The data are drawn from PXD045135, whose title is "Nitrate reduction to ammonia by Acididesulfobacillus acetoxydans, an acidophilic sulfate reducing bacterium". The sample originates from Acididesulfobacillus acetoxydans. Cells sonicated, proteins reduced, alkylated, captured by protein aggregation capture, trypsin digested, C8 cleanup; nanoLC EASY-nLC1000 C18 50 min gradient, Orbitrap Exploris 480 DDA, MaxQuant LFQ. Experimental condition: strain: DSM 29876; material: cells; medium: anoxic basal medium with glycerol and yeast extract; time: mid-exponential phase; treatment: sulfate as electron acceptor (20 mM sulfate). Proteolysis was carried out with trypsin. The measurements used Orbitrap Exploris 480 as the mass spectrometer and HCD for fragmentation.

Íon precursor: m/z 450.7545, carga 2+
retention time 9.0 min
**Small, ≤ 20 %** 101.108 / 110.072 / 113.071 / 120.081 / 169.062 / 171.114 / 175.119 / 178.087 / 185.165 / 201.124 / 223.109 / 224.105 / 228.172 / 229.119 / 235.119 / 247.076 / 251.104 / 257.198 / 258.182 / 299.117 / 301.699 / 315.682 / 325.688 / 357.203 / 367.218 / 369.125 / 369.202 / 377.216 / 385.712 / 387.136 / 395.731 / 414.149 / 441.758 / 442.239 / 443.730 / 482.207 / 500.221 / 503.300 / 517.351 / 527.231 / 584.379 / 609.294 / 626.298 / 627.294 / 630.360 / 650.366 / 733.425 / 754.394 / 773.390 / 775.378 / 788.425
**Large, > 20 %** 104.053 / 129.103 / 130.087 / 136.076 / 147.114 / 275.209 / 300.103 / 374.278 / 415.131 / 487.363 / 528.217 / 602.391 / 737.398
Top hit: none found
Observed mass: 899.494 Da